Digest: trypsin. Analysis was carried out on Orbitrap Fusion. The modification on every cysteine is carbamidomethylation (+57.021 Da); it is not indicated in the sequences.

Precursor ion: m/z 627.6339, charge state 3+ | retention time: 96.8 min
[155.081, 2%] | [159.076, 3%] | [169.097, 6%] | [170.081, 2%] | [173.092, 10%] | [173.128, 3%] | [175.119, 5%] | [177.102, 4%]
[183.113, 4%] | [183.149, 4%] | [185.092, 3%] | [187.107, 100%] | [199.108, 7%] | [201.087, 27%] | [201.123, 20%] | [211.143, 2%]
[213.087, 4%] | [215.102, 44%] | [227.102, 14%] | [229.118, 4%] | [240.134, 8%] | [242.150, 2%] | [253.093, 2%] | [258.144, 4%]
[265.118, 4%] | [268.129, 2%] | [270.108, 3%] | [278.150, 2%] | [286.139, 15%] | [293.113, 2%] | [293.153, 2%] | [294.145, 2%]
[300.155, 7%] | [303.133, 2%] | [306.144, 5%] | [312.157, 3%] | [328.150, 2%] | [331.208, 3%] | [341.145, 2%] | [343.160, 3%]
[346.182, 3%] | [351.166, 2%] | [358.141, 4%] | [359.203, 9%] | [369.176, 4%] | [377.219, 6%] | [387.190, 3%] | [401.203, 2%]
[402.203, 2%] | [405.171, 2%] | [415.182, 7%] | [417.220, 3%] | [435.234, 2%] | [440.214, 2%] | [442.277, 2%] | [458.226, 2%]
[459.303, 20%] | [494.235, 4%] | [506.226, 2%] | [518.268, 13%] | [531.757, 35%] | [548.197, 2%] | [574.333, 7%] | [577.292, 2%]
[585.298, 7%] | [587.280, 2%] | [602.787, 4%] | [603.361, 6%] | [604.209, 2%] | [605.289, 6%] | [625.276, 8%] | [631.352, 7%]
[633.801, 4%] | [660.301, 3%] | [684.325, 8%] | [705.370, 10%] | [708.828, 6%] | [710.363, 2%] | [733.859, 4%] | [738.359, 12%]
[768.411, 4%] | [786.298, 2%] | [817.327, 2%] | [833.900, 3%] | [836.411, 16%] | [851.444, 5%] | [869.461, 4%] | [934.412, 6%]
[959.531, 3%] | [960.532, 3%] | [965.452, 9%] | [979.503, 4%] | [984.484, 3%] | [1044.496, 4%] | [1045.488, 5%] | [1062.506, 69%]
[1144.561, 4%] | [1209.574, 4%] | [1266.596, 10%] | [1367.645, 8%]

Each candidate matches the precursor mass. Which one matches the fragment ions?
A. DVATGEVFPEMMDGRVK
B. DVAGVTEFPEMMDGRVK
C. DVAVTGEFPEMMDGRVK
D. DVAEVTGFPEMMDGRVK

Answer: D (DVAEVTGFPEMMDGRVK). Looking at matched b and y ions, we get 14 for A, 14 for B, 13 for C and 19 for D.

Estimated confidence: 99%
Ion assignments:
internal TG: 159.076
internal AE-CO: 173.092
internal VT-CO: 173.128
internal VT-H2O: 183.113
a2+: 187.107
internal PE-CO: 199.108
internal AE: 201.087
internal VT: 201.123
b2+: 215.102
internal PE: 227.102
internal EV: 229.118
a3+: 258.144
b3-H2O+: 268.129
b3+: 286.139
internal VAE: 300.155
internal TGF: 306.144
internal PEM: 358.141
a4+: 387.190
internal AEVT: 401.203
b4+: 415.182
y4-NH3+: 442.277
y4+: 459.303
y9++: 531.757
y5+: 574.333
internal PEMMD: 604.209
y10++: 605.289
y11++: 633.801
y12++: 684.325
y6+: 705.370
y13++: 733.859
y15++: 833.900
y7+: 836.411
y8+: 965.452
y9-H2O+: 1044.496
b10+: 1045.488
y9+: 1062.506
y10+: 1209.574
y11+: 1266.596
y12+: 1367.645
Another precursor seems to contribute: AAVHDMILQLPDGYDTHITAGGGR (4+, m/z 627.81): y1+ 175.119, b3+ 242.150, y4+ 346.182, y5+ 417.220, b5+ 494.235, y6+ 518.268, b6+ 625.276, y7+ 631.352, b7+ 738.359, y8+ 768.411, b8+ 851.444, y9+ 869.461, b9+ 979.503, y10+ 984.484